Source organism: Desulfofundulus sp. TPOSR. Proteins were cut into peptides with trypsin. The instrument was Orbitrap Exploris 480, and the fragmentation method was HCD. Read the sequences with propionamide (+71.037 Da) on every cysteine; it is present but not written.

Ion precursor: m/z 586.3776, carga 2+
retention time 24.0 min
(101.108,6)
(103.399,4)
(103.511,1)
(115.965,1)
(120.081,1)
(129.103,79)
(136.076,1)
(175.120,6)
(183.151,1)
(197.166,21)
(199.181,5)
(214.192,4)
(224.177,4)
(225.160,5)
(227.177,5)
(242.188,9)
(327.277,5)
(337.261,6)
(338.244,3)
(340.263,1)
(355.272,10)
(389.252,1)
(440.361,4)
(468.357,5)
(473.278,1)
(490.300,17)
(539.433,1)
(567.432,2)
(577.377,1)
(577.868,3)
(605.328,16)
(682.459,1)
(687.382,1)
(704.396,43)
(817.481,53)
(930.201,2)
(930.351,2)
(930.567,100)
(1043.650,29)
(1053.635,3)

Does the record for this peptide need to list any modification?
Nope.

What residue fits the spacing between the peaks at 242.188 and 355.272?
The separation is 113.084, consistent with leucine or isoleucine (L/I) at residue mass 113.084.

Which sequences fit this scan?
KIIIVDTTLR, 99%

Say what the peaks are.
y1 175.120
y3 389.252
y4 490.300
y5 605.328
y6 704.396
y7 817.481
y8 930.567
y9 1043.650
b2 242.188
b3 355.272
b4 468.357
b6 682.459
y4-NH3 473.278
b2-H2O 224.177
b2-NH3 225.160
b3-H2O 337.261
b3-NH3 338.244
a1 101.108
a2 214.192
a3 327.277
a4 440.361
precursor-H2O^2 577.377
precursor-NH3^2 577.868
internal II-CO 199.181
internal II 227.177
internal III 340.263

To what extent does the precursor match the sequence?
The theoretical value, m/z 586.3741, yields a relative error of +6.0 ppm.

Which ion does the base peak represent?
m/z 930.567 is labelled y8, which refers to the last 8 residues (IIVDTTLR), charge 1+.

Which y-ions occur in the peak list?
y1, y3, y4, y5, y6, y7, y8 and y9.